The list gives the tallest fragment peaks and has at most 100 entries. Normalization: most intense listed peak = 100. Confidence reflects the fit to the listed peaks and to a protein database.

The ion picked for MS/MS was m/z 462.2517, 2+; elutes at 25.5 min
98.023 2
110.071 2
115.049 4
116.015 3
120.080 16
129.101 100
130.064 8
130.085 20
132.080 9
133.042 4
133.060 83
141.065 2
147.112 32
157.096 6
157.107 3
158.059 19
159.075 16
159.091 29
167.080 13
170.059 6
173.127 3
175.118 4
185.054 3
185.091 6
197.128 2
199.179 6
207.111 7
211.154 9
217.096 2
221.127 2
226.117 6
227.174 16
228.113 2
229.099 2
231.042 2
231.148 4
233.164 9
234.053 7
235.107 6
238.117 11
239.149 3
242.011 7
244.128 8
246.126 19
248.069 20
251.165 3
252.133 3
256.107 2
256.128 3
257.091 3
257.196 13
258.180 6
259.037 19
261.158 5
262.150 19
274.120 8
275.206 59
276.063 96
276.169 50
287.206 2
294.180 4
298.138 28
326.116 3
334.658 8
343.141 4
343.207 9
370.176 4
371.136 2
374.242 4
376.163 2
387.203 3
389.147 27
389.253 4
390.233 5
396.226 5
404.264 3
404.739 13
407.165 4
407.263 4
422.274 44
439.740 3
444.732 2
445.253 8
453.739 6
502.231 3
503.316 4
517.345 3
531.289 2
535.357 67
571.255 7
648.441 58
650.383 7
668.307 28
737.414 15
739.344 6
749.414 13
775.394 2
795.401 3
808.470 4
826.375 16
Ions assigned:
y(1): 147.112
y(2): 275.206
y(3): 422.274
y(4): 535.357
y(5): 648.441
y(6): 808.470
y(6)²⁺: 404.739
b(2): 276.063
b(3): 389.147
b(4): 502.231
y(1)-H2O: 129.101
y(1)-NH3: 130.085
y(2)-H2O: 257.196
y(2)-NH3: 258.180
y(3)-H2O: 404.264
y(4)-H2O: 517.345
y(6)-NH3²⁺: 396.226
b(3)-H2O: 371.136
a(2): 248.069
p-NH3²⁺: 453.739
ILF internal: 374.242
C[Carbamidomethyl]IL internal: 387.203
LFK internal: 389.253
imm F: 120.080
imm C(cam): 133.042
Possible identities:
1. DC[Carbamidomethyl]ILFKK - 99%
Elemental formula: C42H70N10O11S; Calculated mass: 922.4946 Da; Error: -6.2 ppm; Intensity explained: 48%; Bond coverage: 6 of 6; Source protein: Saccharopine dehydrogenase (NADP(+), L-lysine-forming) (Fjoh_1364, A5FK66); Taxon: Flavobacterium johnsoniae; Neutral mass: 922.489 Da; Residues the ladder does not order: none

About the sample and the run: Source species: Flavobacterium johnsoniae UW101. Conditions of this sample: strain: UW101; material: soluble fraction; extract: SDS-PAGE gel bands, trypsin digest. Digestion protease: trypsin. MS used: Orbitrap Fusion Lumos.